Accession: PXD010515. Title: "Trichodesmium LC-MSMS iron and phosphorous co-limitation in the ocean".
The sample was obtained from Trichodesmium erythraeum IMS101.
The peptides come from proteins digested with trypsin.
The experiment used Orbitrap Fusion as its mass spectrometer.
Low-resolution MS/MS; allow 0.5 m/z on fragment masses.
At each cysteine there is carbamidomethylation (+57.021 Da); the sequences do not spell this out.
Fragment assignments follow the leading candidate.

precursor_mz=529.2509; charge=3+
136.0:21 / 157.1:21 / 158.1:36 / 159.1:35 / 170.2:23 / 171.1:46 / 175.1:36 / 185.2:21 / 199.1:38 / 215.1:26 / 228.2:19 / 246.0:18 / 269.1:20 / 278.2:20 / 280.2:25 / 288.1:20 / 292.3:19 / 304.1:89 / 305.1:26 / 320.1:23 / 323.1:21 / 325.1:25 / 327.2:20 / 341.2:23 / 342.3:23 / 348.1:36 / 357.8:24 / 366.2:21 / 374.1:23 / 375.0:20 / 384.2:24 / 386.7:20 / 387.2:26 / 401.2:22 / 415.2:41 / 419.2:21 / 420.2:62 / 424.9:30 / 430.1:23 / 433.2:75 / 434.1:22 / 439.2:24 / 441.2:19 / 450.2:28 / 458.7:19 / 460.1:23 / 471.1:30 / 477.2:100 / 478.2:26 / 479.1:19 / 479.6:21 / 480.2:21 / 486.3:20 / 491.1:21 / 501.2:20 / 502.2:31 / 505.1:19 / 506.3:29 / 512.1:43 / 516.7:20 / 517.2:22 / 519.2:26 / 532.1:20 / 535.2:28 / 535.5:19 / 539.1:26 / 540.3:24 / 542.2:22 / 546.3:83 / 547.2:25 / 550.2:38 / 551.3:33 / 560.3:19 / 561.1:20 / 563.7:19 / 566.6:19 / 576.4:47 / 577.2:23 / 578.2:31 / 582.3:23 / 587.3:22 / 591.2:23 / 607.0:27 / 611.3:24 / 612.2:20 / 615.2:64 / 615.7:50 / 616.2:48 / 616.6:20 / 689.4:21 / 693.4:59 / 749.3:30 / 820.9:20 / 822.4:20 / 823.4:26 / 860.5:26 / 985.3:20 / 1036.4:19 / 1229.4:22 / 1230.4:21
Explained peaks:
175.1: y1
304.1: y2
433.2: y3
546.3: y4
693.4: y5
822.4: y6
1036.4: y8
519.2: y8²⁺
611.3: y10²⁺
550.2: b5
325.1: b6²⁺
157.1: y1-H2O
158.1: y1-NH3
348.1: b3-H2O
434.1: y3 iso1
547.2: y4 iso1
Top candidate: YDSALVDEFLEER (0.99)
Mods: none | Formula: C70H104N16O26 | Explained intensity: 22% | Backbone bonds with an ion: 9 of 12 | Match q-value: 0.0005 | From protein: Trigger factor (tig, Q118P4) | Organism: Trichodesmium erythraeum